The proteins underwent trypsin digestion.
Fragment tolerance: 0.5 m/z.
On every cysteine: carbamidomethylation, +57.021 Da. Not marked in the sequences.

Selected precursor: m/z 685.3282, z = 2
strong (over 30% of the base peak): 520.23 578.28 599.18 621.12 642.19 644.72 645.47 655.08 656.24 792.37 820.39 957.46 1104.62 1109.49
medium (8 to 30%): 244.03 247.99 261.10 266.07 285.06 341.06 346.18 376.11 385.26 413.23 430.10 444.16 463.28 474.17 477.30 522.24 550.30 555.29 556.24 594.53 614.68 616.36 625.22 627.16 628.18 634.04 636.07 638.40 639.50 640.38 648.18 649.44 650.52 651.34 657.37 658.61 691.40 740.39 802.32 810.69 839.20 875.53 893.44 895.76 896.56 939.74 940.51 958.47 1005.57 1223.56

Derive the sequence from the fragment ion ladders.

The precursor at m/z 685.3282, charge 2+, has a neutral mass of 1368.642 Da.

Start at 19.018 (water plus a proton) and follow the y series from the C-terminus:
y2 261.10: +242.08 = a gap consistent with E + L/I, or K/Q + N
y3 376.11: +115.01 = D
y4 477.30: +101.19 = T
y5 578.28: +100.98 = T
y6 691.40: +113.12 = L/I
y7 820.39: +128.99 = E
y8 957.46: +137.07 = H
y9 1104.62: +147.16 = F
From the final y ion to the whole peptide (MH+): 265.03 = a gap consistent with H + K/Q

Reading from the N-terminal end, the b series starts at a proton (1.007):
b ion 266.07: +265.06 = a gap consistent with H + K/Q
b ion 413.23: +147.16 = F
b ion 550.30: +137.07 = H
b ion 792.37: +242.07 = a gap consistent with E + L/I, or K/Q + N
b ion 893.44: +101.07 = T
b ion 1109.49: +216.05 = a gap consistent with D + T, or E + S
b ion 1223.56: +114.07 = N
Interval from the last b ion to the full peptide (MH+ less H2O): 128.08 = K/Q

Partial sequence: <gap 265.06>FHELTTDN(K/Q). I and L are not distinguished.

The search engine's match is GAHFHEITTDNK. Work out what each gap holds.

265.06 = GAH (calculated 265.117)
Total: 1368.642 Da calculated, 1368.642 Da from the precursor.

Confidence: confident, 99%
Marked peaks:
261.10 y2
266.07 b3
346.18 y6++
376.11 y3
385.26 a4
413.23 b4
477.30 y4
522.24 a5
550.30 b5
578.28 y5
621.12 y10++
691.40 y6
792.37 b7
820.39 y7
893.44 b8
957.46 y8
958.47 y8 13C
1104.62 y9
1109.49 b10
1223.56 b11